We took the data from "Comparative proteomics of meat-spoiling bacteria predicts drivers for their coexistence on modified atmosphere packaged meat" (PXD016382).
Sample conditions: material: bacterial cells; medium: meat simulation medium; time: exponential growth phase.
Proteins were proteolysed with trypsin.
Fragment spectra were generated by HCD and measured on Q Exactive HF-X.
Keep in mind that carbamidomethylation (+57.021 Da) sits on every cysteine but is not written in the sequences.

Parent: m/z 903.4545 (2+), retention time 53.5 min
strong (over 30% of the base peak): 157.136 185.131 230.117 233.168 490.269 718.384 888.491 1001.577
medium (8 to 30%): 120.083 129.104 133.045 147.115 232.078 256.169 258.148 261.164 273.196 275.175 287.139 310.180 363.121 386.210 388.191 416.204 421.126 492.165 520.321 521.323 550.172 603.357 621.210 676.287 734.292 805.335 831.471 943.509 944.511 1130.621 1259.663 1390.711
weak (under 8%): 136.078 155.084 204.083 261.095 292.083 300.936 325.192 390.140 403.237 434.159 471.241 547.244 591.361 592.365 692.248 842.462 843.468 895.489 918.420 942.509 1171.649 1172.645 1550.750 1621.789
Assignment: AIACMEEIGIDISQQK
Estimated probability: 0.99
Modified residues: only the fixed ones; Molecular formula: C75H128N20O27S2; Calculated mass: 1804.8699 Da; Precursor error: +13.6 ppm; Explained intensity: 62%; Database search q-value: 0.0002; Neutral mass: 1804.894 Da; Stretches of unproven order: A1-I2
Annotation:
147.115	y1
275.175	y2
403.237	y3
490.269	y4
603.357	y5
718.384	y6
831.471	y7
888.491	y8
1001.577	y9
1130.621	y10
1259.663	y11
1390.711	y12
1550.750	y13
1621.789	y14
185.131	b2
256.169	b3
416.204	b4
547.244	b5
676.287	b6
805.335	b7
918.420	b8
129.104	y1-H2O
258.148	y2-NH3
386.210	y3-NH3
157.136	a2
204.083	int. AC-CO
232.078	int. AC
261.095	int. ME
292.083	int. CM
363.121	int. ACM
390.140	int. MEE
421.126	int. CME
492.165	int. ACME
550.172	int. CMEE
133.045	C(cam) immonium